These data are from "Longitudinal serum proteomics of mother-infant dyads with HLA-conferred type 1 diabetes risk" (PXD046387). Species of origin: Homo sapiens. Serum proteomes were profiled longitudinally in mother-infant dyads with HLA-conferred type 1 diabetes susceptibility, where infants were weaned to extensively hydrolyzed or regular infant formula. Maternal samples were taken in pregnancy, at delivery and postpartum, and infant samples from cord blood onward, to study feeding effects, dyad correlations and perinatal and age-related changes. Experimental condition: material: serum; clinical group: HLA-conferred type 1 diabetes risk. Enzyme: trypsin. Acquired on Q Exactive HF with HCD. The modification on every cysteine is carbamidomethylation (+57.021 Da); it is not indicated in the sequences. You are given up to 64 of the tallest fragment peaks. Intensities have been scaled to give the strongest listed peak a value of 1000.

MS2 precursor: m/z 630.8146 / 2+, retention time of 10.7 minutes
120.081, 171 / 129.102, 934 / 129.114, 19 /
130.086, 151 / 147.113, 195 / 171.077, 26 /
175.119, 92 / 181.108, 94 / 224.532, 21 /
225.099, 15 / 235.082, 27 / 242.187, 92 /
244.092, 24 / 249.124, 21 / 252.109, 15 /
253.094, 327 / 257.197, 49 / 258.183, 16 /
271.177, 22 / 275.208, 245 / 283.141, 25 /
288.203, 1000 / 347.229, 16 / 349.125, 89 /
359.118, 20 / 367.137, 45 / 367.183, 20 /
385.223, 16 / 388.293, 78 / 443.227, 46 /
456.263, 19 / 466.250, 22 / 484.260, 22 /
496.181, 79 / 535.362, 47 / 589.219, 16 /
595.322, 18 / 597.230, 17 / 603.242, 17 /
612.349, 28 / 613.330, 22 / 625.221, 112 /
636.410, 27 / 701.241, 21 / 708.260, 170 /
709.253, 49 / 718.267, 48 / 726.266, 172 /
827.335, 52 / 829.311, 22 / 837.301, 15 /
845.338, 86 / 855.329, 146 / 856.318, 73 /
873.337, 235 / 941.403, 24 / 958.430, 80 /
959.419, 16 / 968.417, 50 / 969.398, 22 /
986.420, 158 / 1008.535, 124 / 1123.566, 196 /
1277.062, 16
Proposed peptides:
* HDNEETFLKK 0.99
Modifications: none; Chemical formula: C55H85N15O19; Calculated mass: 1259.6146 Da; Mass error: +0.0 ppm; Intensity explained: 70%; Bond coverage: 9 of 9; From protein: Albumin (ALB, P02768); Location: 152-161; Species: Homo sapiens; Precursor neutral mass: 1259.615 Da; Peptide ends: one end was not made by the enzyme
Marked peaks: 129.102 (y1-H2O); 253.094 (b2); 275.208 (y2); 873.337 (b7); 1123.566 (y9); 147.113 (y1); 726.266 (b6); 120.081 (F immonium); 708.260 (b6-H2O); 986.420 (b8); 130.086 (y1-NH3); 855.329 (b7-H2O); 1008.535 (y8); 625.221 (b5); 242.187 (internal LK); 349.125 (b3-H2O); 845.338 (a7); 958.430 (a8); 496.181 (b4); 388.293 (y3); 856.318 (b7-NH3); 968.417 (b8-H2O); 257.197 (y2-H2O); 535.362 (y4); 367.137 (b3); 235.082 (b2-H2O); 636.410 (y5); 244.092 (internal NE); 969.398 (b8-NH3); 249.124 (internal TF); 359.118 (internal DNE); 597.230 (a5); 258.183 (y2-NH3); 225.099 (a2)